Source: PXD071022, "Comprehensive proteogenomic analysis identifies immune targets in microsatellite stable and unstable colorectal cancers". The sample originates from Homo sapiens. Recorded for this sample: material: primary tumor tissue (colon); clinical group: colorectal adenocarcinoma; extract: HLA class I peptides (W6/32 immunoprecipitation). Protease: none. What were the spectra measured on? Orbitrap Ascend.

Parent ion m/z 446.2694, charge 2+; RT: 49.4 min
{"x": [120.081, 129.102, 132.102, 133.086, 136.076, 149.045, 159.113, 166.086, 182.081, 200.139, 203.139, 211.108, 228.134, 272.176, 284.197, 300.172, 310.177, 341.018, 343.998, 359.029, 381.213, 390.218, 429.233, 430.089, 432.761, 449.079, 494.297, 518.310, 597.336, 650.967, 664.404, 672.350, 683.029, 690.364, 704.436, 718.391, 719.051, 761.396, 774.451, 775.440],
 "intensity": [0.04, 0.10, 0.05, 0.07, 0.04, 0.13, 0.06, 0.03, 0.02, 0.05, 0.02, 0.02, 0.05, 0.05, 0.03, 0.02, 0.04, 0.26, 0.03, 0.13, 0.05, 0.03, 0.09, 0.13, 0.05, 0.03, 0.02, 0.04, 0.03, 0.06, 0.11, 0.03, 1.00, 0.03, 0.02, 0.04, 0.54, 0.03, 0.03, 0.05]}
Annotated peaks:
y1+ +Y: 182.081
y2+ +K: 310.177
y3+ +A: 381.213
y4+ +L: 494.297
y6+ +AV: 664.404
b2+ +VQ: 228.134
y7-NH3+: 775.440
b2-NH3+: 211.108
a2+: 200.139
immonium Y: 136.076
Best hit: VQAVLAKY 90%
Modifications: none
Chemical formula: C42H70N10O11
Precursor mass error: +1.9 ppm
Cleavages seen: 5 of 7
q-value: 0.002
Neutral mass: 890.524 Da
Residues whose order the peaks leave open: V1-Q2, A3-V4